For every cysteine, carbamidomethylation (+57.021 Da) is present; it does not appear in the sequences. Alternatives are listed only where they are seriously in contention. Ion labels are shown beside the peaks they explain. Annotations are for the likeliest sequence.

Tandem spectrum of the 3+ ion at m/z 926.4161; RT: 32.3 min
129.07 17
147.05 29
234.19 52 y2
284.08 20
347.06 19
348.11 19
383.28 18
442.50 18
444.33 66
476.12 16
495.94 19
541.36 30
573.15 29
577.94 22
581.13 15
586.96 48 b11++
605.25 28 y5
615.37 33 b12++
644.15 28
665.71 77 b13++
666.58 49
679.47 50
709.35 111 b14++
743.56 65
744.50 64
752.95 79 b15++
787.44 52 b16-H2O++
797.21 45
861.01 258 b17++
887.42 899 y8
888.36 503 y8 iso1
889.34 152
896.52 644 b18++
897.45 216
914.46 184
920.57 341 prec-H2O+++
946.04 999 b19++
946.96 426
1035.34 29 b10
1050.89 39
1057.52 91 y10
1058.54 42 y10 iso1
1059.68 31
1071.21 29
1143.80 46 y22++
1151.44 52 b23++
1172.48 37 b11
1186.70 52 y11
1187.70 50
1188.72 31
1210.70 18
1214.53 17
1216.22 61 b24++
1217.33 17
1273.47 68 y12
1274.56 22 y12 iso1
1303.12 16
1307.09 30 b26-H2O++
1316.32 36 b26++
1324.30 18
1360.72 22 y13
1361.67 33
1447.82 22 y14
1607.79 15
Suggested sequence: SSDDSWGRGSHGTSSSEAVPGQEELSK
How sure: near certain
Also possible: none close
Mods: none | Explained intensity: 71% | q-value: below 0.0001 | Neutral mass: 2776.226 Da

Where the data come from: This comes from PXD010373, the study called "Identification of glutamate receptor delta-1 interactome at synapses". The sample was taken from Mus musculus. Recorded for this sample: strain: Swiss; material: brain synaptic membrane fraction; time: postnatal day 15; extract: immunoprecipitation, on-bead tryptic digest. Digestion was done with trypsin. Acquisition details: instrument Orbitrap Fusion Lumos, fragmentation HCD. Fragment masses are of low resolution, good to about 0.5 m/z.